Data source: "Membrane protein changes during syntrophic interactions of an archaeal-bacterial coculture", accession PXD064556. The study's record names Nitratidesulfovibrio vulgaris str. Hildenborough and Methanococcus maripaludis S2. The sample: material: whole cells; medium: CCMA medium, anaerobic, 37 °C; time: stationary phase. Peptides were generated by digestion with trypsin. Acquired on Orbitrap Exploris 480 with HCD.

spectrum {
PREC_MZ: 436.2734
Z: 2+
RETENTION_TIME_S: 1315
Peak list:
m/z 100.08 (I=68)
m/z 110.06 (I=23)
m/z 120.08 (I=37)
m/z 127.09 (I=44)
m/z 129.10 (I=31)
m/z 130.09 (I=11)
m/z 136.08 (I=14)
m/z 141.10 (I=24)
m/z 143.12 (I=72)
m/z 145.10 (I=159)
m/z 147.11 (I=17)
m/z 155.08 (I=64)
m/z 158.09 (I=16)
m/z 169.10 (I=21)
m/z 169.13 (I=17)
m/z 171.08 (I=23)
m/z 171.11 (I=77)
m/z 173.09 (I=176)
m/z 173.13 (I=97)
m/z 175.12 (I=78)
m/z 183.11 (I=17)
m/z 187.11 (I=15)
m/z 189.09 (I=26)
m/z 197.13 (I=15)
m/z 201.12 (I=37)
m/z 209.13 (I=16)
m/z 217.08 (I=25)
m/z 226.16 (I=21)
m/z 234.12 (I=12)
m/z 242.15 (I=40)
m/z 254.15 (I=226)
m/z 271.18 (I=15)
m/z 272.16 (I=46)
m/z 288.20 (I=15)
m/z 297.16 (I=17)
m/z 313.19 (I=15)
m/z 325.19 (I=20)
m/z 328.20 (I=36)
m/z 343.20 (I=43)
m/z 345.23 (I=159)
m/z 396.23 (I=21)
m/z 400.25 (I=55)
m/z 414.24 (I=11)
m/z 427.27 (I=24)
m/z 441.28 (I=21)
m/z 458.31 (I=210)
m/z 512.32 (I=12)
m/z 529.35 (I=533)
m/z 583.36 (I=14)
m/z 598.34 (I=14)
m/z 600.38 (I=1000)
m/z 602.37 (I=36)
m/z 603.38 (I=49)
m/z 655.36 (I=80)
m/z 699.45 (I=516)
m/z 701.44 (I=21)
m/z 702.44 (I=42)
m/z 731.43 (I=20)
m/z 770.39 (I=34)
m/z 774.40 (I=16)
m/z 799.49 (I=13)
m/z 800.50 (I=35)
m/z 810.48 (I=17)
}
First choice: ATVAALGLR 0.99
Modifications: none; Molecular formula: C38H70N12O11; Calculated monoisotopic mass: 870.5287 Da; Precursor error: +4.1 ppm; Bonds covered: 8 of 8; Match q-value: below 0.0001; Source protein: Large ribosomal subunit protein uL30 (rpmD, Q72CG2); Residues: 19-27; Measured neutral mass: 870.532 Da; Order not shown by the fragments: none
Assigned peaks:
175.12 y1
288.20 y2
345.23 y3
458.31 y4
529.35 y5
600.38 y6
699.45 y7
800.50 y8
173.09 b2
272.16 b3
343.20 b4
414.24 b5
158.09 y1-NH3
271.18 y2-NH3
328.20 y3-NH3
441.28 y4-NH3
512.32 y5-NH3
583.36 y6-NH3
155.08 b2-H2O
254.15 b3-H2O
325.19 b4-H2O
396.23 b5-H2O
145.10 a2
427.27 parent-H2O^2+
143.12 VA-CO internal
171.11 VA internal
173.13 TV-CO internal
183.11 TV-H2O internal
201.12 TV internal
242.15 VAA internal
313.19 AALG internal